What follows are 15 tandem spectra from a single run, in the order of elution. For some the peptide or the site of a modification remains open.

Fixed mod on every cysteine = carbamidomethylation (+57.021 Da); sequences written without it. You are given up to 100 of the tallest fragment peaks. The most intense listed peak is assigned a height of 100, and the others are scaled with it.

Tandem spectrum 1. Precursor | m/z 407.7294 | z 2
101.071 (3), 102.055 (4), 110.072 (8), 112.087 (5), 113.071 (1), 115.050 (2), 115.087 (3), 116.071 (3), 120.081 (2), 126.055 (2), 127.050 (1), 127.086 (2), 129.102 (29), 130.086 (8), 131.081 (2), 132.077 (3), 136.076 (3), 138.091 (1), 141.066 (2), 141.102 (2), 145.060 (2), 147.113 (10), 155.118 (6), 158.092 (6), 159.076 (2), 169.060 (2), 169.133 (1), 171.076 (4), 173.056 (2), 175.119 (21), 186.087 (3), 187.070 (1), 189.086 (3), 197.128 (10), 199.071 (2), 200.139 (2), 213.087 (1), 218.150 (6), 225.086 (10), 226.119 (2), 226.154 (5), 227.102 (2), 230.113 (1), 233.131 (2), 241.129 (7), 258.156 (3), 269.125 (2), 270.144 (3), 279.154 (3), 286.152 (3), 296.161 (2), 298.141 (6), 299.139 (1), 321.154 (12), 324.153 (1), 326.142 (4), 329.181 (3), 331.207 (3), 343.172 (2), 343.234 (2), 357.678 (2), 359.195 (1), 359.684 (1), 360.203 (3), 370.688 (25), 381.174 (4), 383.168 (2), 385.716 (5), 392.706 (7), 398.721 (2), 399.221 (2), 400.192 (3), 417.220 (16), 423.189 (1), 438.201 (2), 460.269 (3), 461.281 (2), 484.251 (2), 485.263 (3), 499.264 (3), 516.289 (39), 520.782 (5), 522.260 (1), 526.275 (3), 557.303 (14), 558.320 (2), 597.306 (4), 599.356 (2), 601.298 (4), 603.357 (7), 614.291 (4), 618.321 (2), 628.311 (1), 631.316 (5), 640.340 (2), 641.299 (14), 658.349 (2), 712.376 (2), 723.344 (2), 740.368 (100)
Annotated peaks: no ion series assigned
Candidate: unassigned

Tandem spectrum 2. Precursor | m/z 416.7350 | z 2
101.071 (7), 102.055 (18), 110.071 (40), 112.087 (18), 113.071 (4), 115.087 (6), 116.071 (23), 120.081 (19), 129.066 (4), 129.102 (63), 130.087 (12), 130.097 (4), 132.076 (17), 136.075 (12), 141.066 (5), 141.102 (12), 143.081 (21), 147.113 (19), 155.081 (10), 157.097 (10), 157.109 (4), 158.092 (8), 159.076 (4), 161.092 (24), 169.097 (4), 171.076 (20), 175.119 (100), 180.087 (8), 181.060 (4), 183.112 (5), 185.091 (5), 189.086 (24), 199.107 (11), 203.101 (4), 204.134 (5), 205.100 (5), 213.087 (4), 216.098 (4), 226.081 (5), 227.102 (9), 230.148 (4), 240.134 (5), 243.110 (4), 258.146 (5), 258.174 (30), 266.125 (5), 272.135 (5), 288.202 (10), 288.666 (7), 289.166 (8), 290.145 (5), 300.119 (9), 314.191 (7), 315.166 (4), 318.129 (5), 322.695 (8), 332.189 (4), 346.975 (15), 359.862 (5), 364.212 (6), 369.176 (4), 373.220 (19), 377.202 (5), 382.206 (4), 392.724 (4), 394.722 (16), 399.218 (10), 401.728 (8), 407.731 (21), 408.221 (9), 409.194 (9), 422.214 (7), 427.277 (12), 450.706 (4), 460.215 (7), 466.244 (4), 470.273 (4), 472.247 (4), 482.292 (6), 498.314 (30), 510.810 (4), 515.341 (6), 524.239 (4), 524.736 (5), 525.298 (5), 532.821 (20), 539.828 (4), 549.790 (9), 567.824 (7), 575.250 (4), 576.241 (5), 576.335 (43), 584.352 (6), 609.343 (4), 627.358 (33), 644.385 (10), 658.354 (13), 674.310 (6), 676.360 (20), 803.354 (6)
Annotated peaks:
175.119,y1 +R
515.341,y4 +ALR
258.174,y4++
644.385,y5 +E
322.695,y5++
373.220,y6++ +T
189.086,b2 +ST
318.129,b3 +E
658.354,b6 +ALR
157.109,y1-H2O
158.092,y1-NH3
314.191,y2-NH3
427.277,y3-NH3
498.314,y4-NH3
627.358,y5-NH3
364.212,y6-H2O++
171.076,b2-H2O
300.119,b3-H2O
161.092,a2
407.731,parent-H2O++
408.221,parent-NH3++
470.273,internal-EALR
102.055,Imm-E
112.087,Imm-R-NH3
Candidate: STEALRR (prob. 30%)

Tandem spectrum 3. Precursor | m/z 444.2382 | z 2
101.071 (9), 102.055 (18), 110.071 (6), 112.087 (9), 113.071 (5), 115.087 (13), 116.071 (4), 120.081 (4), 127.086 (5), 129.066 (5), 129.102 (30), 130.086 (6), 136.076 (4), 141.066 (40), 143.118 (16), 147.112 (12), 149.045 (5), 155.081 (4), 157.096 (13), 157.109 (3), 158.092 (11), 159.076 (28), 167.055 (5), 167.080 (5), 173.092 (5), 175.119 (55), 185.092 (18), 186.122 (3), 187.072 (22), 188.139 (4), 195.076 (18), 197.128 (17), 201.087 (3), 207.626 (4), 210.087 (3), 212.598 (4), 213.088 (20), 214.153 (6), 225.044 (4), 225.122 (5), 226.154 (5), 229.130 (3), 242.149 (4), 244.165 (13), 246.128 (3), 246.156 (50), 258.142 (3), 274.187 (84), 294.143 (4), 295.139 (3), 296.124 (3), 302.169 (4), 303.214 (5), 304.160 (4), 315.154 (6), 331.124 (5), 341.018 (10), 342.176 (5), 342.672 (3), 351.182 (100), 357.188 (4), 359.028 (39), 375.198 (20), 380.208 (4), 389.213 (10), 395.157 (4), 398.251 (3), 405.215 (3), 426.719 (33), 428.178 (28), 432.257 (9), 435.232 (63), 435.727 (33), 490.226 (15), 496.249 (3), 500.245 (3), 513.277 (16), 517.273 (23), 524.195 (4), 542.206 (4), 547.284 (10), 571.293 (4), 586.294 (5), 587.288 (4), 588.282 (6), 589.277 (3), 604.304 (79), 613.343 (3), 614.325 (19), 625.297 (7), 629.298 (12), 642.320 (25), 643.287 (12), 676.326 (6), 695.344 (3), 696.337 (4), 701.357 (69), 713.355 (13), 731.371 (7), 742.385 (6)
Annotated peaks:
175.119,y1 +R
246.156,y2 +A
375.198,y3 +E
490.226,y4 +D
731.371,y6 +LQ
398.251,b3 +RLQ
513.277,b4 +D
642.320,b5 +E
713.355,b6 +A
157.109,y1-H2O
158.092,y1-NH3
229.130,y2-NH3
357.188,y3-H2O
496.249,b4-NH3
625.297,b5-NH3
695.344,b6-H2O
696.337,b6-NH3
614.325,a5
435.232,parent-H2O++
435.727,parent-NH3++
101.071,Imm-Q
102.055,Imm-E
112.087,Imm-R-NH3
Candidate: RLQDEAR (prob. 50%); IGARDEAR (prob. 5%)

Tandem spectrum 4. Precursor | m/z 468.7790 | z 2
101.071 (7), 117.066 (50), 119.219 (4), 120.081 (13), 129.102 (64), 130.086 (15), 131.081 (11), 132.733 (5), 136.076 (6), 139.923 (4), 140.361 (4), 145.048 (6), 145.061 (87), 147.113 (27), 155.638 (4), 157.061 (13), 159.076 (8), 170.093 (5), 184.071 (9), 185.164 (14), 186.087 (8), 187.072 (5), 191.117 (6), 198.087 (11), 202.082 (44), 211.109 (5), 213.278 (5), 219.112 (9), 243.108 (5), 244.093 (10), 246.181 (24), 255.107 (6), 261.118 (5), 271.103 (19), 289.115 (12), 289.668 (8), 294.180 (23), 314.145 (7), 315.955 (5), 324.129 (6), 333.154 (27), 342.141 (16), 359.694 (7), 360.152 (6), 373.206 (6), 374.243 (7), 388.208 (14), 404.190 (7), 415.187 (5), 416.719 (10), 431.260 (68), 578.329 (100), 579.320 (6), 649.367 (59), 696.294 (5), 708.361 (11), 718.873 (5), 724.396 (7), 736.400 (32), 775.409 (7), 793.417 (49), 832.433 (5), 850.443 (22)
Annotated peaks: no ion series assigned
Candidate: no confident match
Some peaks fit a peptide that may have been co-isolated: SGGSAFGQVK (2+), giving b2 145.061, y1 147.113, b3 202.082, y2 246.181, b4 289.115, b5 360.152, y4 431.260, y5 578.329, y6 649.367, y7 736.400, y8 793.417, y9 850.443

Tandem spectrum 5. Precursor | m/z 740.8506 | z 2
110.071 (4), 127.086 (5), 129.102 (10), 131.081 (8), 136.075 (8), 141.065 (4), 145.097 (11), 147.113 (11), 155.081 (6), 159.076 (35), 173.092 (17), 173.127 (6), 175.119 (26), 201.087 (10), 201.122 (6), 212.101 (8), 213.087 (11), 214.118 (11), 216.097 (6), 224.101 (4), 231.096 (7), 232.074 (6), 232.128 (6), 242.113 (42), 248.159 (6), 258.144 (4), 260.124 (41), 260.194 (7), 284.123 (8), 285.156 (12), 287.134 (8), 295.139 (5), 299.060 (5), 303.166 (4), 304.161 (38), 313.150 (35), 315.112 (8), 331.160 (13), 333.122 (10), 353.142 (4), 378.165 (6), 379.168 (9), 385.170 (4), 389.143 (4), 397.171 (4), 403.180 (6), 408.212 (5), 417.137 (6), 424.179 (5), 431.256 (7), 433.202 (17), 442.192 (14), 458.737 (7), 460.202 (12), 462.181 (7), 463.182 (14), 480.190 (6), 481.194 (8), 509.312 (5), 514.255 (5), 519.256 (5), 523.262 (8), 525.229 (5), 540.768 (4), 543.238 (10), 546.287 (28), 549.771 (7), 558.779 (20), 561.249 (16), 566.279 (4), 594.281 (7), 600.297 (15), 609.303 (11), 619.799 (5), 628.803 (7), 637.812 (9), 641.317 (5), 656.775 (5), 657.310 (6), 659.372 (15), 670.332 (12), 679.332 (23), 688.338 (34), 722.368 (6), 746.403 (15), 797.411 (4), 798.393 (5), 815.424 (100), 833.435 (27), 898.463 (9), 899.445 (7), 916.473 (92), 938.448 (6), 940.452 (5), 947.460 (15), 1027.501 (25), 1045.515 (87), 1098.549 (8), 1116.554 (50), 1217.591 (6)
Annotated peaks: no ion series assigned
Candidate: none found

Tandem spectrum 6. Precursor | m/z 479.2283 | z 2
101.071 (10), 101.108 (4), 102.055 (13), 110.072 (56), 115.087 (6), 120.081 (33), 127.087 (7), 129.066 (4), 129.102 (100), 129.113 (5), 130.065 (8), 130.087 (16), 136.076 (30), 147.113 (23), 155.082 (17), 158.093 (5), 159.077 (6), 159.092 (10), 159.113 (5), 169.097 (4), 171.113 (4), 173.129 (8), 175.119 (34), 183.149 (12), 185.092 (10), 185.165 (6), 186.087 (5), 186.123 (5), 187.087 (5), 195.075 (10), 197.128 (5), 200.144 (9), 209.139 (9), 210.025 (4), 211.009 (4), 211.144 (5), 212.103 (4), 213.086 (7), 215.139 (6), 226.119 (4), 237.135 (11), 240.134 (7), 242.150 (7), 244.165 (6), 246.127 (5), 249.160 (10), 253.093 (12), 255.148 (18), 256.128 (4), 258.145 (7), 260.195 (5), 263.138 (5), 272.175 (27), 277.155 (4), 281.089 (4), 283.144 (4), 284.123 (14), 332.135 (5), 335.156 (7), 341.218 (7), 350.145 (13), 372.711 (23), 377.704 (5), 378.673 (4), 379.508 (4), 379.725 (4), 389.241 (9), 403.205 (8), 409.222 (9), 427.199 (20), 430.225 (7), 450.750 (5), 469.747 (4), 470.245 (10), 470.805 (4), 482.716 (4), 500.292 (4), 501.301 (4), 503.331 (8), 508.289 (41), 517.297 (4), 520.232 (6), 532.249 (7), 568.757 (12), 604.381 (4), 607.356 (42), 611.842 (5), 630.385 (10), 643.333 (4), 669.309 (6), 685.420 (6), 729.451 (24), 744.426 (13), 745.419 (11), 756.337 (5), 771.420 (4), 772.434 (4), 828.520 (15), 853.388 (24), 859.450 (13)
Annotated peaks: no ion series assigned
Candidate: not identified
Some peaks fit a peptide that may have been co-isolated: KVVLQLEK (2+), giving y1 147.113, y3 389.241, y4 517.297, y5 630.385, y6 729.451, y7 828.520

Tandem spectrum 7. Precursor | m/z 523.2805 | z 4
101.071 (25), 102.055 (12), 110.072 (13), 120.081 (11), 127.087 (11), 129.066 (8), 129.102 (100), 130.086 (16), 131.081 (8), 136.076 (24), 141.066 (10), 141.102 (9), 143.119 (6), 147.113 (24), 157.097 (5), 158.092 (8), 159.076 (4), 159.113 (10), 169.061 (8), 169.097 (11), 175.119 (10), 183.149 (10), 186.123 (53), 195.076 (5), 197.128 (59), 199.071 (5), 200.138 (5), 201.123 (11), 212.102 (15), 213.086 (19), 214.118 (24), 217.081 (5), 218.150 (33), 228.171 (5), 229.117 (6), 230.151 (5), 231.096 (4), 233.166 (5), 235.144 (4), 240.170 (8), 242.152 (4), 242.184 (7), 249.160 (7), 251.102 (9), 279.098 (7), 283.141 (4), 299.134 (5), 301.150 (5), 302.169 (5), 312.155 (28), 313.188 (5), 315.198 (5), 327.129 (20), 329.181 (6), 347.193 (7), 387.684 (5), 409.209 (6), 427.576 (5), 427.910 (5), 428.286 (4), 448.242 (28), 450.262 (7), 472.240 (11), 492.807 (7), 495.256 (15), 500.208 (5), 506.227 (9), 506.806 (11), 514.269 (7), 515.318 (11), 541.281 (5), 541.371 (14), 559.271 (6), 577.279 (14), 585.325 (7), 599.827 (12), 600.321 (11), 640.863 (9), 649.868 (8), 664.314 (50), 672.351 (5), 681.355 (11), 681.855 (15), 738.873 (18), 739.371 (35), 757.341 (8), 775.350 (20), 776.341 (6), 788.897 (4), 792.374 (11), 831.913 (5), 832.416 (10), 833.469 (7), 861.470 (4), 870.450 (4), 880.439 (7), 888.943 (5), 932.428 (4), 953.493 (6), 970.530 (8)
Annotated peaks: no ion series assigned
Candidate: none found

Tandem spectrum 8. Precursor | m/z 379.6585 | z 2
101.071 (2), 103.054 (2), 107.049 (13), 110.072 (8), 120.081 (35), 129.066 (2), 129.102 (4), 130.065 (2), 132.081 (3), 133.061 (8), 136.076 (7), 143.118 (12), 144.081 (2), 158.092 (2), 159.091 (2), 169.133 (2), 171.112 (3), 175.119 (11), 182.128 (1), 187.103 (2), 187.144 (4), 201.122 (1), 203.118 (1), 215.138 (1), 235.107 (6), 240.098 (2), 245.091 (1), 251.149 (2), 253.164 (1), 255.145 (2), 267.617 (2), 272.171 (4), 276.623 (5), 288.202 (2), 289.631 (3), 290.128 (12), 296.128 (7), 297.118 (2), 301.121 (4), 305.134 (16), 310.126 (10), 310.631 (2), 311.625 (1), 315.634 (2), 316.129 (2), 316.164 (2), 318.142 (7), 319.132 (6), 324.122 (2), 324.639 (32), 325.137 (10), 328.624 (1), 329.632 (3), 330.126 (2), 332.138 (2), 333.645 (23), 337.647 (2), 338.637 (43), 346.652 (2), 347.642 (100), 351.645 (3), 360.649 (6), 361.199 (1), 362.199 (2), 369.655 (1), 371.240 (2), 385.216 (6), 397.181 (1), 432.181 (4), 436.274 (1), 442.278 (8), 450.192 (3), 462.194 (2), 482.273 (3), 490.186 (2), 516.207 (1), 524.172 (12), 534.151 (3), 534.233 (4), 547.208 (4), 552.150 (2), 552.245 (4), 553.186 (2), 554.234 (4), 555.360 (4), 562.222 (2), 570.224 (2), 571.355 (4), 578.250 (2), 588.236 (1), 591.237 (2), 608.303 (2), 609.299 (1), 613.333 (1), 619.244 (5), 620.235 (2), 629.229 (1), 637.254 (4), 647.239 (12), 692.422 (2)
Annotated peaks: no ion series assigned
Candidate: no confident match

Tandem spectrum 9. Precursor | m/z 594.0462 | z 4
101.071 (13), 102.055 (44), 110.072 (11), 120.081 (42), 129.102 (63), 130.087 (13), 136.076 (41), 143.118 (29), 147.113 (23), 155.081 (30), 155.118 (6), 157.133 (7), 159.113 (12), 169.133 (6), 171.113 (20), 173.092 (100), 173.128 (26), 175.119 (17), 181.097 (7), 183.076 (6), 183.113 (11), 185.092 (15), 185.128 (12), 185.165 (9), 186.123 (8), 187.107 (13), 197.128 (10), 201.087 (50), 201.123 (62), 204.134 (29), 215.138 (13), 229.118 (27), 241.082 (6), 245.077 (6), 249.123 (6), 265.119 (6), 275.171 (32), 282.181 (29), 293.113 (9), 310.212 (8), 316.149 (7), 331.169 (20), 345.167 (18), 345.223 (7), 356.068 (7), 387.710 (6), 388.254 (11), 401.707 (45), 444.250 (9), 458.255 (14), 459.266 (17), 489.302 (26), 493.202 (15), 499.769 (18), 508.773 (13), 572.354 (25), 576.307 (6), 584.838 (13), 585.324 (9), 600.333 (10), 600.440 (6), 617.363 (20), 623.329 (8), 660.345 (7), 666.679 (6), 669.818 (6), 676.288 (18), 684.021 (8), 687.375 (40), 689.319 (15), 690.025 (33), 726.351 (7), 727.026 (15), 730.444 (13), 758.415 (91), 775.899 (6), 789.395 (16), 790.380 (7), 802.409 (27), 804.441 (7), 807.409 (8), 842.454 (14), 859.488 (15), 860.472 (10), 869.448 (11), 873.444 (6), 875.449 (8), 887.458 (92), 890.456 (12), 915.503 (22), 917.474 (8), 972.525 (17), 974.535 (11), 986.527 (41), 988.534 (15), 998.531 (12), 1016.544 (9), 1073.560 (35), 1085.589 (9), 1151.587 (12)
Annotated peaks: no ion series assigned
Candidate: no confident match

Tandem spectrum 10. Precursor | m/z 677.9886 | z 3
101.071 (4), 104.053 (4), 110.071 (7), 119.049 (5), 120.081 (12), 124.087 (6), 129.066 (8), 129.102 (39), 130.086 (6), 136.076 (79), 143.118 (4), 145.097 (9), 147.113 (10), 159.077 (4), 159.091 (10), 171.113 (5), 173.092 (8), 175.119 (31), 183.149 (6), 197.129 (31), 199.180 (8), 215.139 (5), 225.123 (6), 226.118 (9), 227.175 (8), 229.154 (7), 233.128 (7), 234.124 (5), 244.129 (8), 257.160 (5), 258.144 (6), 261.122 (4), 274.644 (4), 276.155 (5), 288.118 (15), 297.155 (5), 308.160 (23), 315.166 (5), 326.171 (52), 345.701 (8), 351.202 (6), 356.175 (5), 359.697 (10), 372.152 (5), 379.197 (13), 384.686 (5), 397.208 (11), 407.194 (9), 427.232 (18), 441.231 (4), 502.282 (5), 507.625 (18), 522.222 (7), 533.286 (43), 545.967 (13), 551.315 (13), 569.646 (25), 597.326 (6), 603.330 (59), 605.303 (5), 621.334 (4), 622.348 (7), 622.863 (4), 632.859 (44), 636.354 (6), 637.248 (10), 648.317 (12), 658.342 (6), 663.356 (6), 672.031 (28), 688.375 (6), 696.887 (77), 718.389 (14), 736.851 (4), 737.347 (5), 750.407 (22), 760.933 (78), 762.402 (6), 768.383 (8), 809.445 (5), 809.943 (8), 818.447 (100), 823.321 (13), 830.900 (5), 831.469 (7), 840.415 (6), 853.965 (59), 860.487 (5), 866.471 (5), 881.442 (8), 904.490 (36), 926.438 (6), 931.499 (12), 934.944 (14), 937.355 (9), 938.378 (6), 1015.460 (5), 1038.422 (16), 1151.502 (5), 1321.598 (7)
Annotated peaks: no ion series assigned
Candidate: no reliable match

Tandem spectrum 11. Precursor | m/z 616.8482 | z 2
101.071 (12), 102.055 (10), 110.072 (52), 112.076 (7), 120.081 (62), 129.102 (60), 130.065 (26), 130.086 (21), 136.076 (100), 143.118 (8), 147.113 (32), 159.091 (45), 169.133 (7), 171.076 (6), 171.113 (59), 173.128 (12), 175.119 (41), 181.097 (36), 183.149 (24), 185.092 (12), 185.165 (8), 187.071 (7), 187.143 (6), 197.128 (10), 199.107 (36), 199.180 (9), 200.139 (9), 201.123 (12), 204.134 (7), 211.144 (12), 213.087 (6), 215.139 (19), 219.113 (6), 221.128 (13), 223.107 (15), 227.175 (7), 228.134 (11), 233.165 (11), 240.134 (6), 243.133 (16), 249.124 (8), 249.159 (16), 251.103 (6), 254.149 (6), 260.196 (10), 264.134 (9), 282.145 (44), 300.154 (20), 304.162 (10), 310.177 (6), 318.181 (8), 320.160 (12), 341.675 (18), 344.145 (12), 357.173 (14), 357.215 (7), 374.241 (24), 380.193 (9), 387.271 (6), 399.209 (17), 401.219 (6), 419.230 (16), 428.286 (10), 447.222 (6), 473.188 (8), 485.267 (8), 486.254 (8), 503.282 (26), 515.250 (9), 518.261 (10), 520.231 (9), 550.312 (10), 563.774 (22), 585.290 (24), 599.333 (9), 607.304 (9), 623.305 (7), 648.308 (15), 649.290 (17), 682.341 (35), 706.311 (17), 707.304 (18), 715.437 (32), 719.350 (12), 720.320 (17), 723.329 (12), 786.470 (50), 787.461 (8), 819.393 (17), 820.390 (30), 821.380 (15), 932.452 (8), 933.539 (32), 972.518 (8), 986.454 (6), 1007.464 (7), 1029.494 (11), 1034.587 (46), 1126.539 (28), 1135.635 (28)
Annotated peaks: no ion series assigned
Candidate: no peptide assigned

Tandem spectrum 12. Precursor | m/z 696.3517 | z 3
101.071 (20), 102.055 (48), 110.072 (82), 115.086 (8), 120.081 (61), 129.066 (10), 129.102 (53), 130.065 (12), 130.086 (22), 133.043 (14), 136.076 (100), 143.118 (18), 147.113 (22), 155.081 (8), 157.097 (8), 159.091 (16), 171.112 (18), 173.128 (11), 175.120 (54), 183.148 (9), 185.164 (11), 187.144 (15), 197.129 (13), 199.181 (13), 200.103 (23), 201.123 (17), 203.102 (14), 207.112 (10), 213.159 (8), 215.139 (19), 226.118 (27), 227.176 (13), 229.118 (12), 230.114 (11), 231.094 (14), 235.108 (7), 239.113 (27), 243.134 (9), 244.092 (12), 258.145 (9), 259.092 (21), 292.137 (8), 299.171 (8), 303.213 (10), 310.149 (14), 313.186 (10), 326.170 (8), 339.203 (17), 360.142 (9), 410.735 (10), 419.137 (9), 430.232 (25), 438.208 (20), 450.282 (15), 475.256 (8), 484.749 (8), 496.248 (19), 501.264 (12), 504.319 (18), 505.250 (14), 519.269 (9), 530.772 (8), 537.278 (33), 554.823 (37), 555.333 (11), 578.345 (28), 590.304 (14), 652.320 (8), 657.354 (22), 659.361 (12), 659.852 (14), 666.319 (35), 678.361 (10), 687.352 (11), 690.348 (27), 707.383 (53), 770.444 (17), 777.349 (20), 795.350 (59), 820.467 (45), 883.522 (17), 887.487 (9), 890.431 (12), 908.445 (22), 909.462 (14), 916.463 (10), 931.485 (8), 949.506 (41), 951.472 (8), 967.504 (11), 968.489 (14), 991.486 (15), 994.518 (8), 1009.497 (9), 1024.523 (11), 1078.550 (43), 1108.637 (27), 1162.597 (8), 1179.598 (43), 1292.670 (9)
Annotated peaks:
175.120,y1 +R
303.213,y2 +K
450.282,y3 +F
578.345,y4 +Q
707.383,y5 +E
820.467,y6 +L
410.735,y6++
239.113,b2 +HT
438.208,b4 +QA
537.278,b5 +V
666.319,b6 +E
908.445,b8 +EL
1009.497,b9 +T
505.250,b9++
690.348,b12++ +EQL
530.772,y8-NH3++
519.269,b5-H2O
777.349,b7-H2O
890.431,b8-H2O
991.486,b9-H2O
496.248,b9-H2O++
299.171,internal-QAV
101.071,Imm-Q
102.055,Imm-E
110.072,Imm-H
120.081,Imm-F
Candidate: HTQAVEELTEQLEQFKR isolated at M+1 (prob. 90%)
Modified residues: none
Chemical formula: C90H144N26O31
Order not fixed by the main ion series: H1-T2, Q3-A4, E7-L8, E10-Q11

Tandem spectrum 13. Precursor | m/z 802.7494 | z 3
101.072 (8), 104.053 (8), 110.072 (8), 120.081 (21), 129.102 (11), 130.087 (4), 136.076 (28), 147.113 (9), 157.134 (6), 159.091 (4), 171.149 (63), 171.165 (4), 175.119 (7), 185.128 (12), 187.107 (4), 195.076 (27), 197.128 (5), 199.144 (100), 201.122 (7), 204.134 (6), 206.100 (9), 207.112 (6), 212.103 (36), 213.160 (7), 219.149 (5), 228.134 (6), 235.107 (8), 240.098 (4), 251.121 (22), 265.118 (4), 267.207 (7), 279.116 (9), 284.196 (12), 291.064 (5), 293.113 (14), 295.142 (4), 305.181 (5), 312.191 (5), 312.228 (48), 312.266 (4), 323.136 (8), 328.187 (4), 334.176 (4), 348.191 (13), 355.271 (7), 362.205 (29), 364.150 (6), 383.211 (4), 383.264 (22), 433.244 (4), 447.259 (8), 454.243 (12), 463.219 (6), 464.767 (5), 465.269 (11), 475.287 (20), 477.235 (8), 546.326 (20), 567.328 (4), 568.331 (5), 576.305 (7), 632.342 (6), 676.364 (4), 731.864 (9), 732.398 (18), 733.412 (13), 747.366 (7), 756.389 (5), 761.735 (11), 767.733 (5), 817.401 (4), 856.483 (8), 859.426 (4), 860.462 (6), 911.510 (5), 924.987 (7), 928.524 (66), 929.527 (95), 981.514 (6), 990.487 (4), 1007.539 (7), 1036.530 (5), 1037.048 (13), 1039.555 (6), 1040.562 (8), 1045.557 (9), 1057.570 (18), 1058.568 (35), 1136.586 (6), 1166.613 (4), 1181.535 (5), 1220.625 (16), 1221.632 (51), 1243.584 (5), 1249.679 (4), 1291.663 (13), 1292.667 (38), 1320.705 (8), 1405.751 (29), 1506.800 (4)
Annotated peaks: no ion series assigned
Candidate: no reliable match

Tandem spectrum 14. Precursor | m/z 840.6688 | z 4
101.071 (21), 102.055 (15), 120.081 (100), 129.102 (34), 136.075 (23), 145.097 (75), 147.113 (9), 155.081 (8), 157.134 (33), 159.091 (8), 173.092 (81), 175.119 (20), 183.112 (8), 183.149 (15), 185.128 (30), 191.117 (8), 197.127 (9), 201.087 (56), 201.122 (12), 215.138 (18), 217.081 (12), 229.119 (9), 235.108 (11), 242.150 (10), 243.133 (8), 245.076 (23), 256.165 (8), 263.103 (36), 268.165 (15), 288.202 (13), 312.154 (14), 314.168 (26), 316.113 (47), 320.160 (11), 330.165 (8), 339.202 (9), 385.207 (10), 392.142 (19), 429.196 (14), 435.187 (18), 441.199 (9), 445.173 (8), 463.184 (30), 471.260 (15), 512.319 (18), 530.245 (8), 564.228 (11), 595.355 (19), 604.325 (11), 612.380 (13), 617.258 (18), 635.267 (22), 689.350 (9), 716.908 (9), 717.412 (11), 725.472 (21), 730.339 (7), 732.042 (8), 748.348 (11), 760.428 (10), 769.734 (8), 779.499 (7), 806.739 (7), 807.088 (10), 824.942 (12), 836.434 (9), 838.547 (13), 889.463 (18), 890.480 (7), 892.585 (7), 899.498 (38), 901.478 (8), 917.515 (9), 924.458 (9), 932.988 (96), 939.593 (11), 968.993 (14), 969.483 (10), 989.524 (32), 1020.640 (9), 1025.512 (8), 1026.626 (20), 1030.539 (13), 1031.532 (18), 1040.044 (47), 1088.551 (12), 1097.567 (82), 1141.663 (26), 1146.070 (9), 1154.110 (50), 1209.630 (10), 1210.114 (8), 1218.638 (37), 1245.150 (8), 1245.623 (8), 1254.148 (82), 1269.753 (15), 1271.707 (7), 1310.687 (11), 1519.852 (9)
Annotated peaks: no ion series assigned
Candidate: unassigned

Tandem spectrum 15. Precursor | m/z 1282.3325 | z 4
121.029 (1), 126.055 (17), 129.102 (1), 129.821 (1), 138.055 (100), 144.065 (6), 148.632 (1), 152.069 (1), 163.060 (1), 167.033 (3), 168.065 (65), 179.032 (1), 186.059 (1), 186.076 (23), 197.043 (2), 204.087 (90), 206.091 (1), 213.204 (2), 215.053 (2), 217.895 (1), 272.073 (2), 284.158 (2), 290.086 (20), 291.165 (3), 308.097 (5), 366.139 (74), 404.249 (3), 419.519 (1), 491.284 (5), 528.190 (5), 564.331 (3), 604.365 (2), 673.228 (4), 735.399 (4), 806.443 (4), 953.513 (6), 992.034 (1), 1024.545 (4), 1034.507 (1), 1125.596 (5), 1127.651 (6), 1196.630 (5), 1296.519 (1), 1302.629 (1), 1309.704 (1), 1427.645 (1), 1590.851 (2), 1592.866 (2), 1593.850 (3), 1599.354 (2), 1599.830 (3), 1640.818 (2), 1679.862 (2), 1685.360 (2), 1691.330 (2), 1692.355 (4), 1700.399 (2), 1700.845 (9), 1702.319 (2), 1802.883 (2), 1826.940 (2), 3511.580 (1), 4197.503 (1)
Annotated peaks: no ion series assigned
Candidate: not identified

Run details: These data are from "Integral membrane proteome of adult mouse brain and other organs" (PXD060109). The sample is from Mus musculus. The sample: genotype: wild type; material: bladder; extract: integral membrane fraction (carbonate-extracted); time: adult. Protein cleavage by trypsin.